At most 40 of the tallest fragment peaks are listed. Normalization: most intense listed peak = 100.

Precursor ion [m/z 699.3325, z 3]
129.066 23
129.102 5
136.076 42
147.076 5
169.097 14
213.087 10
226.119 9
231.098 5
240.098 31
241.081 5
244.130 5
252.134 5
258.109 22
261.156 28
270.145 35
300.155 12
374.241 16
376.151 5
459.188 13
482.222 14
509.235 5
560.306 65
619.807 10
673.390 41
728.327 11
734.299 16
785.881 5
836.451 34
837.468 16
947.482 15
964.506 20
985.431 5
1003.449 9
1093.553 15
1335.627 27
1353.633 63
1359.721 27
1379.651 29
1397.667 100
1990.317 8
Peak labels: 261.156 -> y2+, 374.241 -> y3+, 560.306 -> y5+, 673.390 -> y6+, 836.451 -> y7+, 964.506 -> y8+, 1093.553 -> y9+, 258.109 -> b2+, 1003.449 -> b9+, 129.102 -> y1-H2O+, 244.130 -> y2-NH3+, 947.482 -> y8-NH3+, 240.098 -> b2-H2O+, 241.081 -> b2-NH3+, 509.235 -> b5-H2O+, 985.431 -> b9-H2O+, 169.097 -> PA internal, 213.087 -> PD internal, 226.119 -> QP internal, 231.098 -> TE internal, 252.134 -> PAT-H2O internal, 270.145 -> PAT internal, 300.155 -> IGE internal, 376.151 -> PDY internal, 482.222 -> PATPD internal, 734.299 -> PDYTEQ internal, 136.076 -> imm. Y
First choice: EQPATPDYTEQYIGEINK (confidence 90%)
Modified residues: none
Molecular formula: C92H138N22O34
Theoretical neutral mass: 2094.9746 Da
Mass error: +0.5 ppm
Matched intensity: 59%
Cleavages seen: 8 of 17
Source protein: Protein lava lamp-like (LOC113508037, A0A7E5X0V2)
Organism: Trichoplusia ni
Measured neutral mass: 2094.976 Da

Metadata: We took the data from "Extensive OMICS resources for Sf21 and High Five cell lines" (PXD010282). The study's record names Spodoptera frugiperda and Trichoplusia ni. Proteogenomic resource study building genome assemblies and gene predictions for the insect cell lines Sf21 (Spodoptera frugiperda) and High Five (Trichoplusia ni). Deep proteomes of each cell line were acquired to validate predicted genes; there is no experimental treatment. The proteins had been digested by trypsin. Peaks come from MaxQuant's processed lists, in which most multiply charged fragments are given as 1+.